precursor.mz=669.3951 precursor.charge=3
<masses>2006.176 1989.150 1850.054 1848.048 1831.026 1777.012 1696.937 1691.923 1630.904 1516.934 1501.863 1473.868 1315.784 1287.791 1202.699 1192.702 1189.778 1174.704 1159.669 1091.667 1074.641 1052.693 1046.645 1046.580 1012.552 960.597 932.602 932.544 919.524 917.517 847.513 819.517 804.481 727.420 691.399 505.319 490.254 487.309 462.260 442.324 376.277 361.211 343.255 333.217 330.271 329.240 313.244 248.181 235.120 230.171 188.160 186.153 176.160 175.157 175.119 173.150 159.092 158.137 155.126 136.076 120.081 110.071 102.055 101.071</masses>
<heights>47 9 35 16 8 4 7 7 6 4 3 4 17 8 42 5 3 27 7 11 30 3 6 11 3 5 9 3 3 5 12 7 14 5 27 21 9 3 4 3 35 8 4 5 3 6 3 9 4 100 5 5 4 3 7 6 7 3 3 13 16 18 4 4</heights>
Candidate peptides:
1) (+229.16)-MEK(+229.16)LNQLWEK(+229.16) (99%)
Modified residues: a TMT 6/10/11-plex tag on the N-terminus, a TMT 6/10/11-plex tag on K3 and a TMT 6/10/11-plex tag on K10 | Bond coverage: 9 of 9 | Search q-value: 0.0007 | Protein match: Alpha-2-macroglobulin receptor-associated protein (LRPAP1, P30533) | Organism: Homo sapiens | Neutral mass: 2005.163 Da | Stretches of unproven order: none
Peak assignments:
101.071  immonium Q
102.055  immonium E
159.092  immonium W
230.171  intact tag
333.217  a1
361.211  b1
376.277  y1
462.260  a2
487.309  y2-H2O
490.254  b2
505.319  y2
691.399  y3
804.481  y4
819.517  a3
847.513  b3
932.544  y5
932.602  a4
960.597  b4
1046.580  y6
1046.645  a5
1074.641  b5
1159.669  y7
1174.704  a6
1202.699  b6
1287.791  a7
1315.784  b7
1473.868  a8
1501.863  b8
1516.934  y8
1630.904  b9
2006.176  precursor

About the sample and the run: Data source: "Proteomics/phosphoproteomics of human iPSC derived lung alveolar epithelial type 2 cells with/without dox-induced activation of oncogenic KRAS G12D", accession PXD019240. Species: Homo sapiens. The sample: strain: iPSC line with NKX2-1 GFP and SFTPC tdTomato reporters; material: iPSC-derived alveolar epithelial type 2 cells; genotype: doxycycline-inducible KRAS G12D in AAVS1; extract: whole proteome; tmt mix: doxycycline vs vehicle. Digestion of the proteins employed trypsin. The measurements were made on Q Exactive HF-X. Peaks come from MaxQuant's processed lists, in which most multiply charged fragments are given as 1+.